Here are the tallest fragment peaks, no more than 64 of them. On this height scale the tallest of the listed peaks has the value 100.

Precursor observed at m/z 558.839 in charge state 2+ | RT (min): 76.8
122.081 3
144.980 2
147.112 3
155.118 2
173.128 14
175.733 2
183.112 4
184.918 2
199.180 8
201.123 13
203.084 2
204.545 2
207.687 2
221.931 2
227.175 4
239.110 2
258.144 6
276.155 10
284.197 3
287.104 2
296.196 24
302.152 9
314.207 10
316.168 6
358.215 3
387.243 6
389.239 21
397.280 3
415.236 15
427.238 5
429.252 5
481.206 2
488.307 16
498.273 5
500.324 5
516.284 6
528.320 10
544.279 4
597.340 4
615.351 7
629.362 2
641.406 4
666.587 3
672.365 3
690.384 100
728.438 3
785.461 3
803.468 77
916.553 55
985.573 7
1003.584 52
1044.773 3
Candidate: LSLLMAVLEK
Certainty: secure, 99%
PTMs: none; Elemental formula: C51H93N11O14S; Matched intensity: 84%; Measured neutral mass: 1115.663 Da
Fragment annotation: y_1 = 147.11, a_2 = 173.13, b_2-H2O = 183.11, internal LL-CO = 199.18, b_2 = 201.12, internal MA = 203.08, internal LL = 227.18, y_2-H2O = 258.14, y_2 = 276.16, internal AVL = 284.20, b_3-H2O = 296.20, internal MAV = 302.15, b_3 = 314.21, internal LMA = 316.17, internal LLM = 358.22, y_3 = 389.24, internal LMAV = 415.24, internal LLMA = 429.25, y_4 = 488.31, b_6 = 629.36, y_6 = 690.38, b_7 = 728.44, y_7-H2O = 785.46, y_7 = 803.47, y_8 = 916.55, y_9-H2O = 985.57, y_9 = 1003.58

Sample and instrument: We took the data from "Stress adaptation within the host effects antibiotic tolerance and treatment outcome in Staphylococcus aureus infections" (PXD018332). This sample is of Staphylococcus aureus origin. Sample conditions: extract: insoluble protein fraction, trypsin digest. Digestion: trypsin. Instrument used: Q Exactive.